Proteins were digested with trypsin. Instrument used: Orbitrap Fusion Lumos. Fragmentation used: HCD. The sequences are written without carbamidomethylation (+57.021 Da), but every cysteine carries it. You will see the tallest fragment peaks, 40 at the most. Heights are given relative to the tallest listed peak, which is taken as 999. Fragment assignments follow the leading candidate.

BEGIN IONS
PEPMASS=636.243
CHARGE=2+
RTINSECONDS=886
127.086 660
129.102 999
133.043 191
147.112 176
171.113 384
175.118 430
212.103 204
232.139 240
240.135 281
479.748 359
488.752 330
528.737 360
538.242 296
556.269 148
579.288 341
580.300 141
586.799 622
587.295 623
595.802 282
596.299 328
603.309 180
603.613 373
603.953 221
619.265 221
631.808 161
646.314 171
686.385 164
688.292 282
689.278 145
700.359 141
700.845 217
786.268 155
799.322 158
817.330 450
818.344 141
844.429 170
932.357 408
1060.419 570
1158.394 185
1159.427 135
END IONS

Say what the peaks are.
171.113: b2+; 175.118: y1+; 232.139: y2+; 619.265: y5+; 688.292: y6-H3PO4+; 786.268: y6+; 817.330: y7-H3PO4+; 932.357: y8-H3PO4+; 1060.419: y10-H3PO4+; 1158.394: y10+

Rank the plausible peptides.
LGADES(+79.97)EEEGR, 0.99

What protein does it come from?
Nardilysin (Nrdc, Q8BHG1), residues 80 to 90.

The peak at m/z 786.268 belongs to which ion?
m/z 786.268 = y6+; the last 6 residues (SEEEGR), charge 1+.